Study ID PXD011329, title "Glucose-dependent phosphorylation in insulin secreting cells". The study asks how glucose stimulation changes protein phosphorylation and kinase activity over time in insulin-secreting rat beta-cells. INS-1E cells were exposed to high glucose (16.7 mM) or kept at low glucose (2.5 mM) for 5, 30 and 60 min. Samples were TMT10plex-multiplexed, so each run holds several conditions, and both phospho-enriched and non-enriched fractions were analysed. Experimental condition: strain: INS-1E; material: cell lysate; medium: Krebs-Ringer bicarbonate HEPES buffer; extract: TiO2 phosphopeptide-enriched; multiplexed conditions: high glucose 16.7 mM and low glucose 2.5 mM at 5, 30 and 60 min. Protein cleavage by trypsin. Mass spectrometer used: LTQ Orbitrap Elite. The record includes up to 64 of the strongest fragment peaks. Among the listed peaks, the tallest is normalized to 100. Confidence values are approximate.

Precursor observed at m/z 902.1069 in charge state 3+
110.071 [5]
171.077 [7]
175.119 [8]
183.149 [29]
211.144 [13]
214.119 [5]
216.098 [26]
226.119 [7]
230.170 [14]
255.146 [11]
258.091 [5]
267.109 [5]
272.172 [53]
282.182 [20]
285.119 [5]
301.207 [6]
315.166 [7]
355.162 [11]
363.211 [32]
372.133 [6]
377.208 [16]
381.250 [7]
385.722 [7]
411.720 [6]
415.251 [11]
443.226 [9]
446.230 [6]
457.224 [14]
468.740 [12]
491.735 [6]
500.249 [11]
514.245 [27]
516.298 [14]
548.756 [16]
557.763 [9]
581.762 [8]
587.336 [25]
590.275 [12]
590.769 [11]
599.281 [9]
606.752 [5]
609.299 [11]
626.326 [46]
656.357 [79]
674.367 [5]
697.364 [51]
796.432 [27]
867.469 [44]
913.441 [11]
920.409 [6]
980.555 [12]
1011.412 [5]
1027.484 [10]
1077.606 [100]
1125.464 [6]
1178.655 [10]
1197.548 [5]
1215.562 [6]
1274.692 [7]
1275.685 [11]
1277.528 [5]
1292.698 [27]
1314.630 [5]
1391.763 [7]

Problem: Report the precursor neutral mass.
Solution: 2703.299 Da, where the mass equals 3 times (m/z − 1.00728).

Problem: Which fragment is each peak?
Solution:
y1 +R 175.12
y2 +P 272.17
y5 +PQE 626.33
y6 +A 697.36
y7 +V 796.43
y8 +A 867.47
y9 +I 980.56
y10 +P 1077.61
y11 +T 1178.66
y12 +N 1292.70
y13 +V 1391.76
b1 +[TMT6plex]-A 301.21
b2 +N 415.25
b3 +T 516.30
b4 +A 587.34
b7 +S[Phospho]PC[Carbamidomethyl] 1011.41
b8 +N 1125.46
y2-NH3 255.15
y5-NH3 609.30
y12-H2O 1274.69
b5-H3PO4 656.36
b7-H3PO4 913.44
b8-H3PO4 1027.48
b10-H3PO4 1215.56
b11-H3PO4 1314.63
int. PI-CO 183.15
int. PI 211.14
int. VN 214.12
int. NT 216.10
int. PQ 226.12
int. PC[Carbamidomethyl] 258.09
int. PIA 282.18
int. TVN 315.17
int. PQE 355.16
int. PC[Carbamidomethyl]N 372.13
int. PIAV 381.25
whole tag 230.17
y12-H2O iso1 1275.69

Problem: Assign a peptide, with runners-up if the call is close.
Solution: [TMT6plex]-ANTAS[Phospho]PC[Carbamidomethyl]NSTVNTPIAVAPQEPR (confidence 99%)

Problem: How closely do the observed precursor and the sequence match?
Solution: Calculated m/z 902.1036 implies an error of +3.6 ppm.

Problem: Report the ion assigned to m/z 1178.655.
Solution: The m/z 1178.655 peak is y11, meaning the last 11 residues (TPIAVAPQEPR), charge 1+.

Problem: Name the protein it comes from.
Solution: La ribonucleoprotein 4 (Larp4, A0A8I6ABX4), residues 591 to 613.

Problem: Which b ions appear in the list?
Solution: b1, b2, b3, b4, b7 and b8.